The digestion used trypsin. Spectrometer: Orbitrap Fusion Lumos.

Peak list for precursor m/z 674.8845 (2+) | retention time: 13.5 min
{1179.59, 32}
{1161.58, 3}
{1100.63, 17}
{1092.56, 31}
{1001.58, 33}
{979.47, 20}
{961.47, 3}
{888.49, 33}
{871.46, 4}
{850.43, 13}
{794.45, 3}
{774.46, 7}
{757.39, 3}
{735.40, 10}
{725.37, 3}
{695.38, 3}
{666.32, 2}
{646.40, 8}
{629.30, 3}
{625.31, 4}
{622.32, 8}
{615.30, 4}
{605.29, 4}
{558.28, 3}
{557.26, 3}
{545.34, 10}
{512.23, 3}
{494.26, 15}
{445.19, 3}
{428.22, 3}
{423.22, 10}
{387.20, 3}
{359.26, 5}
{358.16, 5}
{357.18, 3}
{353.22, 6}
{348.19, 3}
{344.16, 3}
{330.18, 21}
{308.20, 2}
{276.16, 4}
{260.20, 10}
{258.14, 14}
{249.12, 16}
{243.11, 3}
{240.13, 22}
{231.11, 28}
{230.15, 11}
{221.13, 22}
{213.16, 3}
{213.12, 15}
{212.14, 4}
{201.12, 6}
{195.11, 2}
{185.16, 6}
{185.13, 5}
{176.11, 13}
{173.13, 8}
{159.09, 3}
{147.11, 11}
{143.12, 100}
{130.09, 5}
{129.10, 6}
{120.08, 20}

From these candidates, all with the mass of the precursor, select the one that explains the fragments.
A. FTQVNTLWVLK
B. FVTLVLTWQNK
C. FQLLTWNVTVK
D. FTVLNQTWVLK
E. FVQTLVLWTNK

The answer is FTVLNQTWVLK, option D. Matched b and y ions by option: 6 for A, 4 for B, 1 for C, 11 for D and 1 for E.

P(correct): 0.99
Fragment matches: 147.11 -> y1 | 260.20 -> y2 | 359.26 -> y3 | 545.34 -> y4 | 646.40 -> y5 | 774.46 -> y6 | 888.49 -> y7 | 1001.58 -> y8 | 1100.63 -> y9 | 249.12 -> b2 | 348.19 -> b3 | 129.10 -> y1-H2O | 130.09 -> y1-NH3 | 871.46 -> y7-NH3 | 231.11 -> b2-H2O | 330.18 -> b3-H2O | 221.13 -> a2 | 344.16 -> internal NQT | 387.20 -> internal TWV | 120.08 -> immonium F | 159.09 -> immonium W